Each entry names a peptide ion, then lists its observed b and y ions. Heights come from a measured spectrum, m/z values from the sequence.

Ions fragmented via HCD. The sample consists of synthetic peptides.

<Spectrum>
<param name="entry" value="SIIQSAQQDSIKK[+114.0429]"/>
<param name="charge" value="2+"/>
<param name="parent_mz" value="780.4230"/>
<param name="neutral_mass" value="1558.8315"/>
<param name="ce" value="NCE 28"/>
<mz>201.123 261.156 314.207 389.251 442.266 502.335 516.278 529.298 559.794 589.367 600.335 623.823 650.349 680.365 704.394 728.394 736.907 832.452 856.452 960.511 971.479 1031.548 1058.511 1118.580 1171.595 1246.639 1299.690 1359.723</mz>
<rel>53 36 32 52 11 8 2 9 4 19 5 25 2 64 27 5 2 27 5 30 7 42 2 100 4 37 3 16</rel>
<ann>"b2" "y1" "b3" "y2" "b4" "y3" "y8 2+" "b5" "y9 2+" "y4" "b6" "y10 2+" "b12 2+" "y11 2+" "y5" "b7" "y12 2+" "y6" "b8" "y7" "b9" "y8" "b10" "y9" "b11" "y10" "b12" "y11"</ann>
</Spectrum>

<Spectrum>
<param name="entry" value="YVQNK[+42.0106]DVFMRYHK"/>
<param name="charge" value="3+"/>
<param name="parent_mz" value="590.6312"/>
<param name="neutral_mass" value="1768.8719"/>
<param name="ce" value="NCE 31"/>
<mz>147.113 263.139 284.172 391.198 441.226 447.235 490.760 548.274 603.336 633.327 690.348 734.377 754.377 803.912 881.445 980.513 1095.540 1265.646 1323.651 1379.689</mz>
<rel>12 29 10 6 6 4 12 10 13 19 69 16 100 39 30 21 21 9 1 7</rel>
<ann>"y1" "b2" "y2" "b3" "y6 2+" "y3" "y7 2+" "y8 2+" "y4" "y9 2+" "y10 2+" "y5" "y11 2+" "y12 2+" "y6" "y7" "y8" "y9" "b10" "y10"</ann>
</Spectrum>

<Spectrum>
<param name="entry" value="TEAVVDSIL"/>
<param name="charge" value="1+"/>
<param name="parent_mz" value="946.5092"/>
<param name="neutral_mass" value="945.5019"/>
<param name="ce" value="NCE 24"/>
<mz>231.098 302.135 401.203 447.245 500.271 546.313 615.298 645.382 702.330 815.415</mz>
<rel>3 22 60 1 53 25 40 6 65 100</rel>
<ann>"b2" "b3" "b4" "y4" "b5" "y5" "b6" "y6" "b7" "b8"</ann>
</Spectrum>

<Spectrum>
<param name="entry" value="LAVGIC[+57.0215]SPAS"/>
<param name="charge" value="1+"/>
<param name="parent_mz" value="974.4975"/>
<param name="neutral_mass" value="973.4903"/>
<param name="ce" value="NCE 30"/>
<mz>177.087 185.128 274.140 284.197 341.218 361.172 454.302 521.202 614.333 691.308 701.365 869.455</mz>
<rel>3 11 100 12 56 28 21 20 11 3 8 14</rel>
<ann>"y2" "b2" "y3" "b3" "b4" "y4" "b5" "y5" "b6" "y7" "b7" "b9"</ann>
</Spectrum>

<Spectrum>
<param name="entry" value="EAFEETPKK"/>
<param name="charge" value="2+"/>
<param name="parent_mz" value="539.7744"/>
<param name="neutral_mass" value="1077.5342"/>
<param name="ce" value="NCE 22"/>
<mz>147.113 201.087 348.155 372.261 439.735 473.308 475.253 477.198 602.351 606.241 707.288 731.393 878.462 932.436</mz>
<rel>23 62 15 38 100 46 31 8 54 8 8 54 77 8</rel>
<ann>"y1" "b2" "b3" "y3" "y7 2+" "y4" "y8 2+" "b4" "y5" "b5" "b6" "y6" "y7" "b8"</ann>
</Spectrum>

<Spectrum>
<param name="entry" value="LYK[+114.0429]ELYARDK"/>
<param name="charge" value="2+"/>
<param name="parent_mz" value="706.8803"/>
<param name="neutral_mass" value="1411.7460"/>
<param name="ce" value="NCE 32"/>
<mz>147.113 418.241 489.278 519.293 568.807 648.335 650.338 652.341 765.425 894.468 1136.606 1266.648</mz>
<rel>10 15 24 37 53 17 56 46 50 100 56 12</rel>
<ann>"y1" "y3" "y4" "b3" "y8 2+" "b4" "y9 2+" "y5" "y6" "y7" "y8" "b9"</ann>
</Spectrum>

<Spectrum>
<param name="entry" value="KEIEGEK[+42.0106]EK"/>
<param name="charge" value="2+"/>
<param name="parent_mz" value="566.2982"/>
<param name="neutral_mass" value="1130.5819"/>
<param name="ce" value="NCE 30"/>
<mz>147.113 258.145 276.155 371.229 428.724 446.261 500.271 557.293 575.304 632.325 686.336 761.368 856.441 874.452 985.484 1003.494</mz>
<rel>40 26 15 16 4 17 5 77 23 44 4 43 6 100 30 87</rel>
<ann>"y1" "b2" "y2" "b3" "b7 2+" "y3" "b4" "b5" "y4" "y5" "b6" "y6" "b7" "y7" "b8" "y8"</ann>
</Spectrum>